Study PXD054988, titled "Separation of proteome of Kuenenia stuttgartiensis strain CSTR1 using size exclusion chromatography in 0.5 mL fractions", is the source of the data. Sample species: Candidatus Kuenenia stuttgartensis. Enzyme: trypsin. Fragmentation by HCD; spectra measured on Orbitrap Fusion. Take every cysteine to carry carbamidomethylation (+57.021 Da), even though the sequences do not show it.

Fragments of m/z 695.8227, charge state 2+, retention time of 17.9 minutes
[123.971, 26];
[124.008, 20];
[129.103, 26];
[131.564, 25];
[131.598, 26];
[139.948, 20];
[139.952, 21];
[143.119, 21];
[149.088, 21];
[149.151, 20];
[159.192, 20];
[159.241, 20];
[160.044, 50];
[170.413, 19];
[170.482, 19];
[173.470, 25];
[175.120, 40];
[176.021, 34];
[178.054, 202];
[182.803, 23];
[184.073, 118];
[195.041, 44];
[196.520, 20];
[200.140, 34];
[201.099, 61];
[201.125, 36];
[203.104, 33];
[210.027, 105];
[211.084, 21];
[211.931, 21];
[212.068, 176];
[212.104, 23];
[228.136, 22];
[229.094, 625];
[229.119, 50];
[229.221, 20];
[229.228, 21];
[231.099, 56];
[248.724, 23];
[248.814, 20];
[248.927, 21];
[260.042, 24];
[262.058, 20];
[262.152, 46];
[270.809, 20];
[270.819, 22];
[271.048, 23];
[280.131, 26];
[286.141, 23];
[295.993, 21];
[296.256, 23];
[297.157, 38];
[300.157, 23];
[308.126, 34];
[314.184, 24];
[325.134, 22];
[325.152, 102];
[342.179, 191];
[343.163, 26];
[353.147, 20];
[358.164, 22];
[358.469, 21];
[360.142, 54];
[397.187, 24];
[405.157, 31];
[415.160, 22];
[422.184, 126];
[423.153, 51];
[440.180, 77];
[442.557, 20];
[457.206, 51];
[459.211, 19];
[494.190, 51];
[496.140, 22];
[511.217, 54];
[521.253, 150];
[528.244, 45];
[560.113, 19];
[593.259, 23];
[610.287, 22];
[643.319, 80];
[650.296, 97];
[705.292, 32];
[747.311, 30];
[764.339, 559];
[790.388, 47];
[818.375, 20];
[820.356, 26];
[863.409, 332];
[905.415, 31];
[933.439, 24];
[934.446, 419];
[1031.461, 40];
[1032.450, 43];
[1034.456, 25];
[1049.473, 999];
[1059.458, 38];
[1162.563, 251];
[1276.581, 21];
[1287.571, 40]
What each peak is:
175.120,y_1 +R
262.152,y_2 +S
422.184,y_3 +C
521.253,y_4 +V
650.296,y_5 +E
764.339,y_6 +N
863.409,y_7 +V
934.446,y_8 +A
1049.473,y_9 +D
1162.563,y_10 +I
229.094,b_2 +NN
342.179,b_3 +I
457.206,b_4 +D
528.244,b_5 +A
405.157,y_3-NH3
747.311,y_6-NH3
459.211,y_8-NH3²⁺
1031.461,y_9-H2O
1032.450,y_9-NH3
211.084,b_2-H2O
212.068,b_2-NH3
325.152,b_3-NH3
440.180,b_4-NH3
511.217,b_5-NH3
610.287,b_6-NH3
201.099,a_2
314.184,a_3
200.140,int. NI-CO
201.125,int. ID-CO
228.136,int. NI
229.119,int. ID
286.141,int. DAV
300.157,int. IDA
343.163,int. NID
Putative peptide: NNIDAVNEVCSR, 0.99
Calculated mass: 1389.6307 Da | Bonds covered: 10 of 11 | From protein: Glutamate-1-semialdehyde 2,1-aminomutase (hemL, Q1Q3G1) | Protein positions: 211-222 | Organism: Kuenenia stuttgartiensis | Observed mass: 1389.631 Da | Specificity: one end was not made by the enzyme